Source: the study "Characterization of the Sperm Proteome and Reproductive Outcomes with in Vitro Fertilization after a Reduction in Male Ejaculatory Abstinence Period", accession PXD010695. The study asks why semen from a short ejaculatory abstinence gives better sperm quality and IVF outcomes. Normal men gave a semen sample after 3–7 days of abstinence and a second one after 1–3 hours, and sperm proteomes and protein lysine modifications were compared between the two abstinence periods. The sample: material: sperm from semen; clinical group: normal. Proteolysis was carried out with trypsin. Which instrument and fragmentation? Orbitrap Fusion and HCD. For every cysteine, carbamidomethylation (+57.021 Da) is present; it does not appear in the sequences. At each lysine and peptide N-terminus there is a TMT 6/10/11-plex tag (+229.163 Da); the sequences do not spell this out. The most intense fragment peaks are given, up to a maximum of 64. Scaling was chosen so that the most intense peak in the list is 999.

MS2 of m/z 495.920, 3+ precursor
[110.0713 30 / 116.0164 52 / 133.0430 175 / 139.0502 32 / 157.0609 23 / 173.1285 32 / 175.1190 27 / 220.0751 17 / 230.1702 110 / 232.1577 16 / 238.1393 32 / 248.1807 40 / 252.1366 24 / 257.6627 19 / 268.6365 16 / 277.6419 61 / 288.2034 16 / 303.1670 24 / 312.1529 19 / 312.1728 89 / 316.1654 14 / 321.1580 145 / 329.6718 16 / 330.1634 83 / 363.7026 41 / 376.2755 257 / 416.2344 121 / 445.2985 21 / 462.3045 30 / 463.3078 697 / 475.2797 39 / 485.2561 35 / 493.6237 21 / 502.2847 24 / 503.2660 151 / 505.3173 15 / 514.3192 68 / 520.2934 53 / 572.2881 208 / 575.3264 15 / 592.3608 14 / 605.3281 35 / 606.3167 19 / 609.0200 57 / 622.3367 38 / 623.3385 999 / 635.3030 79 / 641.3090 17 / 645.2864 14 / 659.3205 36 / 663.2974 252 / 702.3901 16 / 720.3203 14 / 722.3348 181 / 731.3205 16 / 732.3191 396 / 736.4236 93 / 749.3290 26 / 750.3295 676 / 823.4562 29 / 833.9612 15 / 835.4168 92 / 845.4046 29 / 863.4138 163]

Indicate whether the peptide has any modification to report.
Negative.

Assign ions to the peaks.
[(133.0430, "Imm-C(cam)"), (230.1702, "tag ion"), (232.1577, "y(2)++"), (303.1670, "y(3)-H2O++"), (312.1728, "y(3)++"), (376.2755, "y(1)"), (416.2344, "b(2)"), (445.2985, "y(2)-H2O"), (463.3078, "y(2)"), (485.2561, "b(3)-H2O"), (503.2660, "b(3)"), (605.3281, "y(3)-H2O"), (606.3167, "y(3)-NH3"), (623.3385, "y(3)"), (635.3030, "a(4)"), (645.2864, "b(4)-H2O"), (663.2974, "b(4)"), (722.3348, "a(5)"), (732.3191, "b(5)-H2O"), (736.4236, "y(4)"), (750.3295, "b(5)"), (823.4562, "y(5)"), (835.4168, "a(6)"), (845.4046, "b(6)-H2O"), (863.4138, "b(6)")]

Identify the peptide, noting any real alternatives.
#1 GESCSLCSK: 0.99

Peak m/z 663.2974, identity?
The peak at m/z 663.2974 belongs to b(4), i.e. the first 4 residues (GESC), charge 1+.

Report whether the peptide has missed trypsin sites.
No, none.

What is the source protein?
GLIPR1-like protein 1 (GLIPR1L1, Q6UWM5), residues 186 to 194.

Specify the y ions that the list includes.
y1, y2, y3, y4 and y5.